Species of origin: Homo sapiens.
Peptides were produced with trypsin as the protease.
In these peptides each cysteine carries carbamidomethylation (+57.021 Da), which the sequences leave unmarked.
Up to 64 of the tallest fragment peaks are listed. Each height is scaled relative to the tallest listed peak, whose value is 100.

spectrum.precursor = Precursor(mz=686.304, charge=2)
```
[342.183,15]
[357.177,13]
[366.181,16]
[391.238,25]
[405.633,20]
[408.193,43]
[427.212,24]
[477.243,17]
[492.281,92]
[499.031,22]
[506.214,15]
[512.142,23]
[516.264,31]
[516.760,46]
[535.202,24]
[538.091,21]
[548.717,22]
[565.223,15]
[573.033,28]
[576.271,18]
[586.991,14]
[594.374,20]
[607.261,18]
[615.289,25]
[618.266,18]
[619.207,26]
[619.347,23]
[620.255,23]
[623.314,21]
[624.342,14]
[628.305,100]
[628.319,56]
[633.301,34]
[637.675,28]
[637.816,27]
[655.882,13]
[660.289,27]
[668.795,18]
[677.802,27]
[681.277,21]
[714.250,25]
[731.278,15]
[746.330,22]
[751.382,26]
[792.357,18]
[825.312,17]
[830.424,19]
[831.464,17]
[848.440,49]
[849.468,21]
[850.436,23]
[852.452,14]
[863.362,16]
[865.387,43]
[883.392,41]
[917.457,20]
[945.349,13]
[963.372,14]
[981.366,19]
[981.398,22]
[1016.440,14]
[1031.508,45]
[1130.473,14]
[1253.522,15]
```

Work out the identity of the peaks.
y4+ at 492.281; y7+ at 848.440; y9-H3PO4+ at 1031.508; b8-H3PO4+ at 883.392; prec-NH3++ at 677.802; y6+ at 751.382; y3+ at 391.238; y5+ at 623.314; y8-H3PO4+ at 917.457; b8+ at 981.366; y7-H2O+ at 830.424; b6-H2O+ at 731.278; b8-H2O+ at 963.372; b3+ at 357.177

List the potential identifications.
* ELNS(+79.97)PQMTPFK (0.99)

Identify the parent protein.
Breast cancer type 2 susceptibility protein (BRCA2, P51587), residues 3316 to 3326.

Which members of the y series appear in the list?
y3, y4, y5, y6 and y7.

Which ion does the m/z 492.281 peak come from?
m/z 492.281 is assigned as y4+, that is, the last 4 residues (TPFK), charge 1+.